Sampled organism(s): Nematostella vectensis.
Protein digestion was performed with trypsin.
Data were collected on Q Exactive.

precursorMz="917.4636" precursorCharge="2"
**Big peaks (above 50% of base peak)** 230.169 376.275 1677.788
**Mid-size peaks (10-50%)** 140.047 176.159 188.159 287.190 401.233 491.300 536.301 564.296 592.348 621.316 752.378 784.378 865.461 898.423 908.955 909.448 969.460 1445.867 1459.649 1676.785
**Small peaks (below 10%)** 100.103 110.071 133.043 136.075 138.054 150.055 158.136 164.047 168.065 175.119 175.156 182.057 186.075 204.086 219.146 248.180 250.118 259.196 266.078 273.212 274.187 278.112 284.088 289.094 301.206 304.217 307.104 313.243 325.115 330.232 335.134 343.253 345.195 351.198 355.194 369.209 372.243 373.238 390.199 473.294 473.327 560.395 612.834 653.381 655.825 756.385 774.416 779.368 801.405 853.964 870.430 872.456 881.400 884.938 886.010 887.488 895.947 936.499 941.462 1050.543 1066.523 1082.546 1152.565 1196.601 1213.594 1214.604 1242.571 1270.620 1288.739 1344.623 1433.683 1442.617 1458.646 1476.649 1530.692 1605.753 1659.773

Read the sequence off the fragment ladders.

The 2+ precursor at m/z 917.4636 corresponds to a neutral mass of 1832.913 Da.

y-ion series, C-terminus onward, starting at 19.018 (water plus a proton):
y1 376.275: +357.257 = K(+229.16)
y2 491.300: +115.025 = D
y3 592.348: +101.048 = T
y4 752.378: +160.030 = C(+57.02)
y5 865.461: +113.083 = L/I
y6 936.499: +71.038 = A
y7 1050.543: +114.044 = N
y8 1213.594: +163.051 = Y
y9 1270.620: +57.026 = G
y10 1433.683: +163.063 = Y
End of the y ladder to MH+: 400.24 = a gap (could be G + N, after taking off the terminal +229.16, in either order)

Beginning at a proton (1.007), read the b ions from the N-terminus:
b1 287.190: +286.183 = G with the terminal +229.16
b2 401.233: +114.043 = N
b3 564.296: +163.063 = Y
b4 621.316: +57.020 = G
b5 784.378: +163.062 = Y
b6 898.423: +114.045 = N
b7 969.460: +71.037 = A
b8 1082.546: +113.086 = L/I
b9 1242.571: +160.025 = C(+57.02)
b11 1458.646: +216.075 = a gap (could be D + T, or E + S, in either order)
From the last b ion to the whole peptide (MH+ - H2O): 357.26 = K(+229.16)

The sequence assigned to this spectrum is [+229.1629]-GNYGYNALC[+57.0215]TDK[+229.1629], and its computed mass is 1832.913 Da. These steps cannot tell L from I.

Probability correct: 99%
Identified fragments: 133.043 = imm. C(cam); 136.075 = imm. Y; 230.169 = intact tag; 259.196 = a1; 287.190 = b1; 335.134 = internal-NYG; 373.238 = a2; 376.275 = y1; 401.233 = b2; 473.294 = y2-H2O; 491.300 = y2; 536.301 = a3; 564.296 = b3; 592.348 = y3; 621.316 = b4; 752.378 = y4; 756.385 = a5; 784.378 = b5; 865.461 = y5; 870.430 = a6; 881.400 = b6-NH3; 898.423 = b6; 908.955 = precursor-NH3++; 936.499 = y6; 941.462 = a7; 969.460 = b7; 1050.543 = y7; 1082.546 = b8; 1213.594 = y8; 1242.571 = b9; 1270.620 = y9; 1433.683 = y10; 1458.646 = b11; 1530.692 = y11-NH3